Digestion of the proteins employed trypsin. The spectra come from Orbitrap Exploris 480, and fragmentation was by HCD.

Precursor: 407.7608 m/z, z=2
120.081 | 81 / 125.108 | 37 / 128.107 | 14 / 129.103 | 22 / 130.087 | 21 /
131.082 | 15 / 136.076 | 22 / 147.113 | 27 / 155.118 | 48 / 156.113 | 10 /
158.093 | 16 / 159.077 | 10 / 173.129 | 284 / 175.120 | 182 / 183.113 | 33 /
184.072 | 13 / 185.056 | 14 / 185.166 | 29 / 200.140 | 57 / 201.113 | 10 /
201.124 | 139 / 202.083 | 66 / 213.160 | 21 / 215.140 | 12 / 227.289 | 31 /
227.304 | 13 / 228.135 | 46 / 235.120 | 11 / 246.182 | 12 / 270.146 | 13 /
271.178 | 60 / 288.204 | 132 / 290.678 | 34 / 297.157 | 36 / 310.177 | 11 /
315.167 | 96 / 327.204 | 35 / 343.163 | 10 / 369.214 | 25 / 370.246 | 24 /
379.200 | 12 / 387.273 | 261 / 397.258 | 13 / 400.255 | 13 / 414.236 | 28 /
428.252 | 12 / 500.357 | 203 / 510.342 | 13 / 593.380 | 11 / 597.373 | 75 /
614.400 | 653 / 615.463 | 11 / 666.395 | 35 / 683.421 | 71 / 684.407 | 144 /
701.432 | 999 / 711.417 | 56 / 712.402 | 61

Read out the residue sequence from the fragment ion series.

With a charge of 2+, the precursor at m/z 407.7608 amounts to 813.507 Da as a neutral molecule.

y ions read from the C-terminal end; the starting point is water plus a proton (19.018):
y1 175.120: +156.102 = R
y2 288.204: +113.084 = L/I
y3 387.273: +99.069 = V
y4 500.357: +113.084 = L/I
y5 614.400: +114.043 = N
y6 701.432: +87.032 = S
Step from the final y ion to the whole peptide (MH+): 113.08 = L/I

b series, N-terminal residue first, counted from a proton (1.007):
b2 201.124: +200.117 = possibly L/I + S, or T + V (order not shown)
b3 315.167: +114.043 = N
b4 428.252: +113.085 = L/I
Last b -> MH+ - H2O (whole peptide): 368.25 = residues not identified by this step

Peptide: LSNLVLR | calculated mass: 813.507 Da. Note that the steps do not separate L from I.

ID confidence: 0.99
Assigned peaks: 175.12 -> y1; 288.20 -> y2; 387.27 -> y3; 500.36 -> y4; 614.40 -> y5; 701.43 -> y6; 201.12 -> b2; 315.17 -> b3; 428.25 -> b4; 158.09 -> y1-NH3; 271.18 -> y2-NH3; 370.25 -> y3-NH3; 597.37 -> y5-NH3; 683.42 -> y6-H2O; 684.41 -> y6-NH3; 183.11 -> b2-H2O; 297.16 -> b3-H2O; 173.13 -> a2; 400.26 -> a4; 184.07 -> internal-SN-H2O; 185.17 -> internal-LV-CO; 200.14 -> internal-NL-CO; 202.08 -> internal-SN; 213.16 -> internal-LV; 228.14 -> internal-NL; 327.20 -> internal-NLV; 414.24 -> internal-SNLV